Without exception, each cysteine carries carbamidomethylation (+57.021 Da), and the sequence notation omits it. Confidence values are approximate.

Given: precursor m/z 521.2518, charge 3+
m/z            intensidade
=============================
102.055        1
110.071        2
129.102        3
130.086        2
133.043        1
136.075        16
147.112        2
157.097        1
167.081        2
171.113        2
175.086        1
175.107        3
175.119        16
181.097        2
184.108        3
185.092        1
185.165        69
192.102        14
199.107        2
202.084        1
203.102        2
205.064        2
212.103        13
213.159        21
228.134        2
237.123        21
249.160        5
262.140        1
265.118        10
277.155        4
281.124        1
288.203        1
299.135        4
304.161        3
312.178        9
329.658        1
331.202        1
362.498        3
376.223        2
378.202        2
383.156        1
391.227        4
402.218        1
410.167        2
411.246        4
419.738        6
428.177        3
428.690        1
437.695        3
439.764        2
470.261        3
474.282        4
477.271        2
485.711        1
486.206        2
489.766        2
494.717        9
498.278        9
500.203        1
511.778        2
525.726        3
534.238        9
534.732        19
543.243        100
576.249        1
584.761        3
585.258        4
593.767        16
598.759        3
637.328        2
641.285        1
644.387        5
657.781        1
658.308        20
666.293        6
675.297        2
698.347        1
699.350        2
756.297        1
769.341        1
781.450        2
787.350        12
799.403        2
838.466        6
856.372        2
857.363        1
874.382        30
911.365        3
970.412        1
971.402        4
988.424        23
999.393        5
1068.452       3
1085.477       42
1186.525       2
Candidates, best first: {"VIYTPNSECSVHR": 0.99}
Mods: only the fixed ones | Chemical formula: C66H104N20O22S | Matched intensity: 83% | Cleavages seen: 11 of 12 | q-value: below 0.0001 | Observed mass: 1560.734 Da | Residues whose order the peaks leave open: V1-I2
Peak identities: 102.055 is E immonium, 110.071 is H immonium, 133.043 is C(cam) immonium, 136.075 is Y immonium, 171.113 is internal-TP-CO, 175.119 is y(1), 181.097 is internal-TP-H2O, 184.108 is internal-PN-CO, 185.165 is a(2), 199.107 is internal-TP, 202.084 is internal-NS, 212.103 is internal-PN, 213.159 is b(2), 237.123 is internal-YT-CO, 249.160 is internal-IY-CO, 265.118 is internal-YT, 277.155 is internal-IY, 281.124 is internal-PNS-H2O, 299.135 is internal-PNS, 312.178 is y(2), 329.658 is y(5)(2+), 376.223 is b(3), 378.202 is internal-IYT, 411.246 is y(3), 428.177 is internal-PNSE, 428.690 is y(7)-H2O(2+), 437.695 is y(7)(2+), 477.271 is b(4), 485.711 is y(8)-H2O(2+), 486.206 is y(8)-NH3(2+), 494.717 is y(8)(2+), 498.278 is y(4), 534.238 is y(9)-H2O(2+), 534.732 is y(9)-NH3(2+), 543.243 is y(9)(2+), 584.761 is y(10)-H2O(2+), 585.258 is y(10)-NH3(2+), 593.767 is y(10)(2+), 641.285 is y(5)-NH3, 658.308 is y(5), 666.293 is y(11)-H2O(2+), 675.297 is y(11)(2+), 769.341 is y(6)-H2O, 787.350 is y(6), 856.372 is y(7)-H2O, 857.363 is y(7)-NH3, 874.382 is y(7), 970.412 is y(8)-H2O, 971.402 is y(8)-NH3, 988.424 is y(8), 1068.452 is y(9)-NH3, 1085.477 is y(9), 1186.525 is y(10)

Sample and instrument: Material from Prevotella intermedia ATCC 25611 = DSM 20706 was analysed. Digestion was done with trypsin. Analysis was carried out on Orbitrap Fusion Lumos.